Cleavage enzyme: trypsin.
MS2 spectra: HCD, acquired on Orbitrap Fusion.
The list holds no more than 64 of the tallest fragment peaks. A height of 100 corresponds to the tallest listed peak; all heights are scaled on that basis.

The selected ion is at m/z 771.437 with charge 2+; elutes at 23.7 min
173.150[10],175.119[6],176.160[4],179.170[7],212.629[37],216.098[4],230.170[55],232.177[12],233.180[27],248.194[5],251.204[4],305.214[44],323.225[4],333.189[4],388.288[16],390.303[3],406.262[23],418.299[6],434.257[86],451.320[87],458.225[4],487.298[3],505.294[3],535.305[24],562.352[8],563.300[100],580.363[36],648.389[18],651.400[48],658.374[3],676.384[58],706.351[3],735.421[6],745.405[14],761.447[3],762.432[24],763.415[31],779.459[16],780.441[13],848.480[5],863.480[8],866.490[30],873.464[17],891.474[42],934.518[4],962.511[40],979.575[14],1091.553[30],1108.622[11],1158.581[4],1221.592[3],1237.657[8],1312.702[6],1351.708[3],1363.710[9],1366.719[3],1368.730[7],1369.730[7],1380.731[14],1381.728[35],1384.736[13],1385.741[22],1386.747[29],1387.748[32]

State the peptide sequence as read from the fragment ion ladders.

Charge 2+ and m/z 771.437 put the neutral mass of the precursor at 1540.859 Da.

The y series is read from the C-terminus and starts from water plus a proton (19.018):
y1 451.320: +432.302 = K(+304.21)
y2 580.363: +129.043 = E
y3 651.400: +71.037 = A
y4 779.459: +128.059 = Q
y5 866.490: +87.031 = S
y6 979.575: +113.085 = L/I
y7 1108.622: +129.047 = E
Spacing between the final y ion and MH+: 433.24 = E with the terminal +304.21

With a proton (1.007) as the starting point, the b ladder from the N-terminus reads:
b1 434.257: +433.250 = E with the terminal +304.21
b2 563.300: +129.043 = E
b3 676.384: +113.084 = L/I
b4 763.415: +87.031 = S
b5 891.474: +128.059 = Q
b6 962.511: +71.037 = A
b7 1091.553: +129.042 = E
MH+ minus water minus the last b ion: 432.30 = K(+304.21)

The assignment is (tmtpro)-EELSQAEK(tmtpro), and calculation gives its mass as 1540.859 Da. The steps do not tell L from I, so the letters chosen there are not shown by the ladders.

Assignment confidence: 99%
Fragment matches: SQ internal 216.098, whole tag 305.214, a1 406.262, b1 434.257, y1 451.320, ELSQ internal 458.225, a2 535.305, y2-H2O 562.352, b2 563.300, y2 580.363, a3 648.389, y3 651.400, b3-H2O 658.374, b3 676.384, a4 735.421, b4-H2O 745.405, y4-H2O 761.447, precursor-H2O²⁺ 762.432, b4 763.415, y4 779.459, y5-H2O 848.480, a5 863.480, y5 866.490, b5-H2O 873.464, b5 891.474, a6 934.518, b6 962.511, y6 979.575, b7 1091.553, y7 1108.622